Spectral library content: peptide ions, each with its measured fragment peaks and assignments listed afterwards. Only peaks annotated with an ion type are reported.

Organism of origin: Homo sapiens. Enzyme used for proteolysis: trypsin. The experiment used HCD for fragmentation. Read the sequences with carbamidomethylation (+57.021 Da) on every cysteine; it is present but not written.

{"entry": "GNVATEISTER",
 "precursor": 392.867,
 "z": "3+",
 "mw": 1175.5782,
 "mzs": [102.055, 143.118, 145.097, 155.045, 155.081, 158.093, 161.092, 171.077, 171.113, 172.072, 173.092, 175.119, 189.087, 203.103, 213.088, 231.098, 237.619, 243.147, 246.625, 254.113, 271.140, 284.125, 287.135, 302.137, 304.162, 325.151, 342.177, 388.181, 405.210, 425.214, 426.199, 474.232, 475.216, 492.242, 554.257, 555.245, 572.267, 587.316, 605.326, 716.358, 734.368, 835.416],
 "intensities": [96, 28, 35, 108, 48, 28, 22, 23, 31, 291, 44, 229, 24, 85, 33, 95, 39, 23, 22, 33, 99, 65, 46, 27, 129, 37, 30, 23, 294, 30, 40, 52, 43, 999, 66, 39, 30, 27, 231, 34, 80, 43],
 "label": ["imm. E", "int VA-CO", "int AT-CO", "b2-NH3", "int AT-H2O", "y1-NH3", "int ST-CO", "int ST-H2O", "int VA", "b2", "int AT", "y1", "int ST", "int TE-CO", "int TE-H2O", "int TE", "y4-H2O++", "a3", "y4++", "b3-NH3", "b3", "int ATE-H2O", "y2-NH3", "int ATE", "y2", "b4-NH3", "b4", "y3-NH3", "y3", "b5-H2O", "b5-NH3", "y4-H2O", "y4-NH3", "y4", "b6-H2O", "b6-NH3", "b6", "y5-H2O", "y5", "y6-H2O", "y6", "y7"]}
Assignment confidence: 0.99

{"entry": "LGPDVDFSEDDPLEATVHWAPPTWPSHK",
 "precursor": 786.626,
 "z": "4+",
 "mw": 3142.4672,
 "mzs": [110.072, 120.081, 159.092, 183.150, 211.145, 213.087, 217.082, 235.108, 270.109, 284.173, 312.156, 369.178, 383.193, 427.181, 447.137, 450.248, 454.267, 466.247, 468.257, 475.250, 482.263, 579.278, 595.301, 597.290, 652.007, 652.340, 654.339, 666.331, 672.336, 672.836, 744.360, 755.383, 807.915, 808.417, 813.381, 852.439, 863.429, 872.436, 928.974, 931.480, 949.491, 968.997, 977.506, 1035.020, 1075.462, 1092.534, 1172.479, 1190.488, 1206.610, 1343.670],
 "intensities": [156, 119, 268, 146, 108, 171, 123, 111, 151, 91, 81, 93, 136, 163, 149, 79, 183, 122, 628, 466, 270, 81, 116, 221, 138, 197, 116, 137, 89, 102, 245, 102, 184, 203, 93, 248, 173, 340, 161, 127, 999, 96, 414, 76, 91, 89, 117, 462, 177, 96],
 "label": ["imm. H", "imm. F", "imm. W", "int PL-CO", "int PL", "int PD", "int SE", "int FS", "int GPD", "y2", "int PDV", "int GPDV", "b4", "int PDVD", "int SEDD", "y4-H2O", "a5", "y8-H2O++", "y4", "y8++", "b5", "b6-H2O", "y10-NH3++", "b6", "y17+++", "y17+++ isotope", "y5", "int PPTWPS", "y11++", "y11++ isotope", "b7", "y6", "y14++", "y14++ isotope", "b8-H2O", "y7", "y15-H2O++", "y15++", "y16++", "y8-H2O", "y8", "y17-NH3++", "y17++", "y18++", "b10", "y19++", "b11-H2O", "b11", "y10", "y11"]}
Assignment confidence: 0.99

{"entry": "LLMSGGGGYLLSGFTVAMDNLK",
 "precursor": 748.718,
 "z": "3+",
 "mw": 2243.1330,
 "mzs": [183.113, 199.181, 200.139, 201.123, 221.129, 227.175, 228.134, 249.123, 260.197, 361.118, 374.241, 489.266, 620.307, 673.331, 691.344, 790.412, 808.405, 818.385, 836.396, 891.459, 931.463, 949.478, 1038.526, 1062.555, 1095.550, 1149.595, 1164.572, 1182.582, 1206.622, 1277.646, 1295.661],
 "intensities": [64, 366, 71, 126, 234, 348, 134, 123, 56, 50, 126, 173, 472, 62, 999, 549, 91, 164, 376, 539, 122, 353, 195, 92, 359, 60, 107, 479, 85, 79, 141],
 "label": ["int LS-H2O", "a2", "int NL-CO", "int LS", "int FT-CO", "b2", "int NL", "int FT", "y2", "int MDN", "y3", "y4", "y5", "b8", "y6", "y7", "a9", "b9-H2O", "b9", "y8", "b10-H2O", "b10", "y9", "b11", "y10", "b12", "y11-H2O", "y11", "b13", "y12-H2O", "y12"]}
Assignment confidence: 0.99